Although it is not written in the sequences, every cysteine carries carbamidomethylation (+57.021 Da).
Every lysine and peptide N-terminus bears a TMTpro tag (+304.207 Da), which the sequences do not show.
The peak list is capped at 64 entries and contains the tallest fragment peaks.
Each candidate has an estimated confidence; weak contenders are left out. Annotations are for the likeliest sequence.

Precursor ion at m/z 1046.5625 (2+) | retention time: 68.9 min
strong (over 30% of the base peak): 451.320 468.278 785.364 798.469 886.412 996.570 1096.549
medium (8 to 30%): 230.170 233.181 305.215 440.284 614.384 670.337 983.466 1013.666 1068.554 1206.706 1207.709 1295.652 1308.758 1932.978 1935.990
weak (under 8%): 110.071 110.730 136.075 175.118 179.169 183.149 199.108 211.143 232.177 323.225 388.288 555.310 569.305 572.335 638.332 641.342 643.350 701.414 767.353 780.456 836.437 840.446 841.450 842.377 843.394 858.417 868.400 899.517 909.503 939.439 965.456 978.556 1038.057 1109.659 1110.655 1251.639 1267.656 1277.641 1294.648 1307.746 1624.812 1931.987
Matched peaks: 451.320 (y1 +K); 614.384 (y2 +Y); 701.414 (y3 +S); 798.469 (y4 +P); 899.517 (y5 +T); 996.570 (y6 +P); 1109.659 (y7 +L); 1206.706 (y8 +P); 1307.746 (y9 +T); 468.278 (b1 +Y); 555.310 (b2 +S); 670.337 (b3 +D); 785.364 (b4 +D); 886.412 (b5 +T); 983.466 (b6 +P); 1096.549 (b7 +L); 1294.648 (b9 +PT); 780.456 (y4-H2O); 978.556 (y6-H2O); 767.353 (b4-H2O); 868.400 (b5-H2O); 965.456 (b6-H2O); 440.284 (a1); 858.417 (a5); 1068.554 (a7); 183.149 (int PL-CO); 199.108 (int TP); 211.143 (int PL); 136.075 (imm. Y); 305.215 (intact tag); 1110.655 (y7 13C); 1207.709 (y8 13C); 1308.758 (y9 13C)
Likeliest peptide: YSDDTPLPTPSYK (0.99)
Calculated monoisotopic mass: 2091.1021 Da
Error: +4.0 ppm
Share of listed intensity explained: 78%
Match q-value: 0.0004
Protein's organism: Homo sapiens

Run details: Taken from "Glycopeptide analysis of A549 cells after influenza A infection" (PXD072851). Experimental condition: organism: Homo sapiens; influenza A virus; strain: A549; material: cells; fraction: F14. Digestion enzyme: trypsin. Ions fragmented via HCD.